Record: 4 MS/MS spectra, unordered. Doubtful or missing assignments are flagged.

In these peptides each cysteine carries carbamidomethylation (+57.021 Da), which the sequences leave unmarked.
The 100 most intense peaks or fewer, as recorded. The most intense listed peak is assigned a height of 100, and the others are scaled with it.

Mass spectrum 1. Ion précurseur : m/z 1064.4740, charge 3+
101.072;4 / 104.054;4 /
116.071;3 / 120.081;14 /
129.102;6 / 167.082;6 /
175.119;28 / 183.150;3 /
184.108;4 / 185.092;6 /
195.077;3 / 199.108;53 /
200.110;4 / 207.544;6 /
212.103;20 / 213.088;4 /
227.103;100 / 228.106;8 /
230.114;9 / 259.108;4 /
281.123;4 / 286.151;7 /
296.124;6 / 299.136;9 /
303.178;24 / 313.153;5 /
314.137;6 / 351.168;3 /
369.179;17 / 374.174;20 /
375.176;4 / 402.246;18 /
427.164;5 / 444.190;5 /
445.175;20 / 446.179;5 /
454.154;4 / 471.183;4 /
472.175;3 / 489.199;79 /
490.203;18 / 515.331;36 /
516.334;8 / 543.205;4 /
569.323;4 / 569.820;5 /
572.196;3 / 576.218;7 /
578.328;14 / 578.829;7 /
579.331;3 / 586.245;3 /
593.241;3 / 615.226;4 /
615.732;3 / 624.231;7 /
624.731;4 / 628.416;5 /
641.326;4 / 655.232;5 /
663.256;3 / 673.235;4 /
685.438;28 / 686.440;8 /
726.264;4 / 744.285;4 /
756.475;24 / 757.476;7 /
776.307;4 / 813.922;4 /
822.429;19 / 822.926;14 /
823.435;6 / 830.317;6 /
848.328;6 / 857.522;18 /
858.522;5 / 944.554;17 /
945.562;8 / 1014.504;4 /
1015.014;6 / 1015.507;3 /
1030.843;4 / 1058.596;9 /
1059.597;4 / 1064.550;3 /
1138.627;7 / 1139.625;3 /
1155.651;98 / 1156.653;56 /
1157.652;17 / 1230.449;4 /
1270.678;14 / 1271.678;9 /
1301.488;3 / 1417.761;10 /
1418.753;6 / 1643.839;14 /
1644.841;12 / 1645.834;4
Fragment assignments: none
Best candidate: no confident match

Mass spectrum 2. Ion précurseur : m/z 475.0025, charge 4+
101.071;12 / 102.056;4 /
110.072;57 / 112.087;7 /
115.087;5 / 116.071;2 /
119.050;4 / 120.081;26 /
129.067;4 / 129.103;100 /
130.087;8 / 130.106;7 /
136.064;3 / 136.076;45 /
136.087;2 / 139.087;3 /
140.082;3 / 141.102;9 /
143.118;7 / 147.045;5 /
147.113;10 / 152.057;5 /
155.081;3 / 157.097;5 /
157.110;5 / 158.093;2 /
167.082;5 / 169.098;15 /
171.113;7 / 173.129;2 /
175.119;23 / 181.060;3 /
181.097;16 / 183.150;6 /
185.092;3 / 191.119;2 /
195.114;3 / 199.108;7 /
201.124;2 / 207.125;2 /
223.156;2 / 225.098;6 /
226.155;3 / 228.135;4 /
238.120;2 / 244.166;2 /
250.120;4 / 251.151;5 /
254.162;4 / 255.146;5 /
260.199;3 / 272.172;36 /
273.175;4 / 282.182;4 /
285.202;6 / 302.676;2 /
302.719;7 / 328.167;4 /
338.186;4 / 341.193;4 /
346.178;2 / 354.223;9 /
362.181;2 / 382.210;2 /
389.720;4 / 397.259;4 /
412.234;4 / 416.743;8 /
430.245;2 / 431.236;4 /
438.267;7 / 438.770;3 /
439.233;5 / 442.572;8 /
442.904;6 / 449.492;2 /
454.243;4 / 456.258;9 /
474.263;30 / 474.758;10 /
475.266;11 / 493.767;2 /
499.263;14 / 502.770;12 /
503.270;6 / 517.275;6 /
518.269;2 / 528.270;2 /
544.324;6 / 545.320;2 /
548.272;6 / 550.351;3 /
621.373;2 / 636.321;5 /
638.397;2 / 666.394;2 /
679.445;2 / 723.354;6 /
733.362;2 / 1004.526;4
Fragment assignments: none
Best candidate: unidentified

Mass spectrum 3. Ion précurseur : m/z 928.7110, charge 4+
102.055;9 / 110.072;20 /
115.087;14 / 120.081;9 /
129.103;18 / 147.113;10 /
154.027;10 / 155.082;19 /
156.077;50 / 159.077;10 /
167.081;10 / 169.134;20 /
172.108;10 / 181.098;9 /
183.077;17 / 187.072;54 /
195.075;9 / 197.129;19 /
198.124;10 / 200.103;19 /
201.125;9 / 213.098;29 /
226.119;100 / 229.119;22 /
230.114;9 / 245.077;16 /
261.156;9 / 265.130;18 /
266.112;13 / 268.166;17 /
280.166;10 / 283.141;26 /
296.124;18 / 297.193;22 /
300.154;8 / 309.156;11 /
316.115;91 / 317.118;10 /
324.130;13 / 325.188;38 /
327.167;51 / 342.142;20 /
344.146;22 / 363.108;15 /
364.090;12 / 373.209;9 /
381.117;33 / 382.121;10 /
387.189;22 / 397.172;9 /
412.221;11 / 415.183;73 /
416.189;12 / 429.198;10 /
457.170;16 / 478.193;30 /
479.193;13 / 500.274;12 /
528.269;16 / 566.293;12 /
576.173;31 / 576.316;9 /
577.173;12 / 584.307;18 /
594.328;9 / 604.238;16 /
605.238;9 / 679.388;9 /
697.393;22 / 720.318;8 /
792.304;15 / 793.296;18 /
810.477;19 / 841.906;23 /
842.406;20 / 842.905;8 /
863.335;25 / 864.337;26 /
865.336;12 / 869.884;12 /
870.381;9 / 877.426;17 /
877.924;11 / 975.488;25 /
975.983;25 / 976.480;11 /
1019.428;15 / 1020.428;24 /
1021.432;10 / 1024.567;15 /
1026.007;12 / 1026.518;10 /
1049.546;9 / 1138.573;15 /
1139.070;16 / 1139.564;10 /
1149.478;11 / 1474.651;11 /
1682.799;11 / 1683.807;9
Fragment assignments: none
Best candidate: no reliable match

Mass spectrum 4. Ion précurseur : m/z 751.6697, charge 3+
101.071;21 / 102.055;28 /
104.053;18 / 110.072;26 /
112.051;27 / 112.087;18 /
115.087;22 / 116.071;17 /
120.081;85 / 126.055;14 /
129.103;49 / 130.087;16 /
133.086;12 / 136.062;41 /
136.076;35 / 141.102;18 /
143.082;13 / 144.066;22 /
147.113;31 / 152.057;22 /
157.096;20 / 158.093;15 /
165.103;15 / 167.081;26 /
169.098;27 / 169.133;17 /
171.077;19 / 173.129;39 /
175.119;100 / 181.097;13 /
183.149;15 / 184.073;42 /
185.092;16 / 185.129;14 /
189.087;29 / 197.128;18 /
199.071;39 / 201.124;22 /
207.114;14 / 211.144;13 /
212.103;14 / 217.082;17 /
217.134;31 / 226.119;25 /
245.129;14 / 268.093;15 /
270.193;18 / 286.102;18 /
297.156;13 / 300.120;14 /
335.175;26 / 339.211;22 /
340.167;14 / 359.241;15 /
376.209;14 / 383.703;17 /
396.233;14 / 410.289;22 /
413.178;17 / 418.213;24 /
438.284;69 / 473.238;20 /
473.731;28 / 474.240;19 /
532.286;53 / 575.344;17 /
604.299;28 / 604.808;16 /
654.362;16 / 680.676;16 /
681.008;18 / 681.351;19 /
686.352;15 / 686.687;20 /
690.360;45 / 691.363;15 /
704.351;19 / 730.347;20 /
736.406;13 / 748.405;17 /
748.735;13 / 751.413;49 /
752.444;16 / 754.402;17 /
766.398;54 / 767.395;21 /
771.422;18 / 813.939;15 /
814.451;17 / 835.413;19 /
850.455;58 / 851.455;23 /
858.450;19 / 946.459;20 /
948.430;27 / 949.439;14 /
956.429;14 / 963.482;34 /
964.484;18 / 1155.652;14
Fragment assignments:
  101.071 Imm-Q
  110.072 Imm-H
  112.087 Imm-R-NH3
  120.081 Imm-F
  158.093 y1-NH3
  175.119 y1
  270.193 b2
  335.175 y6²⁺
  339.211 b3-H3PO4
  383.703 y7²⁺
  413.178 int(PSGGN)
  418.213 y8-H3PO4²⁺
  438.284 b4-H3PO4
  532.286 y5
  604.299 y11-H3PO4²⁺
  604.808 y11-H3PO4²⁺ M+1
  736.406 b8-H3PO4
  766.398 y7
  767.395 y7 M+1
  835.413 y8-H3PO4
  850.455 b9-H3PO4
  851.455 b9-H3PO4 M+1
  948.430 b9
  949.439 b9 M+1
  963.482 y9-H3PO4
  964.484 y9-H3PO4 M+1
Best candidate: RLS[Phospho]VPSGGNPFQS[Phospho]PHGSNVR
Confidence: secure

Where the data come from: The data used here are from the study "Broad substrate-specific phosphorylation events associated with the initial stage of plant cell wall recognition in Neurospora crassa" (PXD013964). Taxon: Neurospora crassa. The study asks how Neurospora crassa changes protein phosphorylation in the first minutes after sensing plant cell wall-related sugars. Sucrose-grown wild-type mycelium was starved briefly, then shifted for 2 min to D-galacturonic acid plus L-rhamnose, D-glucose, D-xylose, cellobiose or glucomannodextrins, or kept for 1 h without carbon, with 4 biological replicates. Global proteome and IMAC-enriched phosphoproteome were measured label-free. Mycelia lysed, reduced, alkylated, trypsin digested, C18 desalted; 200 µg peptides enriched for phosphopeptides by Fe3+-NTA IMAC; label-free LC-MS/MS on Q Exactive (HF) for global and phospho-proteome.